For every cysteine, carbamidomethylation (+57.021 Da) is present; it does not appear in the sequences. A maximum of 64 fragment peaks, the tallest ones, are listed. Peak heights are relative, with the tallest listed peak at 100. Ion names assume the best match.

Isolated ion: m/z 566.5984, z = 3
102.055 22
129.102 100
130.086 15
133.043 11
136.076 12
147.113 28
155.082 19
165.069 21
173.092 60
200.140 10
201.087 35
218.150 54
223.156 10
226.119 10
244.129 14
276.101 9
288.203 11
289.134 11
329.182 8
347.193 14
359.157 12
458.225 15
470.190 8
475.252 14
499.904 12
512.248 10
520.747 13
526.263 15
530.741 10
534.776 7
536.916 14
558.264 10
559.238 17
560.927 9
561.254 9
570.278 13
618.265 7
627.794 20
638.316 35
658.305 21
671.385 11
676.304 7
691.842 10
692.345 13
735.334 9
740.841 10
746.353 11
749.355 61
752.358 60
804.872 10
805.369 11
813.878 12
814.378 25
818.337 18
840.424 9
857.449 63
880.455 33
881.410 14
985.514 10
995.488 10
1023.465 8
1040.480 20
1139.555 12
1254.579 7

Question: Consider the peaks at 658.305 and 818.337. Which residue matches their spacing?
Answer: A residue mass of 160.031, that of cysteine (C) with carbamidomethylation, matches the observed gap of 160.032.

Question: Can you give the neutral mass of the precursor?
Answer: Neutral mass: 1696.773 Da; formula: (m/z − 1.00728) × 3.

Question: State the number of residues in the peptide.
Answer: A total of 14 residues.

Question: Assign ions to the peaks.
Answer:
m/z 129.102: y1-H2O
m/z 749.355: y12++
m/z 752.358: y6
m/z 173.092: a2
m/z 218.150: y2
m/z 638.316: y5
m/z 201.087: b2
m/z 880.455: y7
m/z 147.113: y1
m/z 102.055: immonium E
m/z 658.305: b6
m/z 627.794: y10++
m/z 1040.480: y8
m/z 818.337: b7
m/z 559.238: b5
m/z 130.086: y1-NH3
m/z 458.225: y4-NH3
m/z 244.129: internal-DK
m/z 475.252: y4
m/z 347.193: y3
m/z 570.278: y9++
m/z 692.345: y11++ 13C
m/z 520.747: y8++
m/z 136.076: immonium Y
m/z 359.157: internal-DKD
m/z 1139.555: y9
m/z 813.878: y13++
m/z 499.904: y12+++
m/z 133.043: immonium C(cam)
m/z 289.134: internal-CK
m/z 805.369: y13-NH3++
m/z 200.140: y2-H2O
m/z 530.741: b9++
m/z 804.872: y13-H2O++
m/z 691.842: y11++
m/z 560.927: precursor-NH3+++
m/z 561.254: precursor-NH3+++ 13C
m/z 735.334: y6-NH3
m/z 329.182: y3-H2O
m/z 1023.465: y8-NH3
m/z 1254.579: y10
m/z 676.304: b11++

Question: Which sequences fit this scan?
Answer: AEDKDVCKNYQEAK (confidence 99%)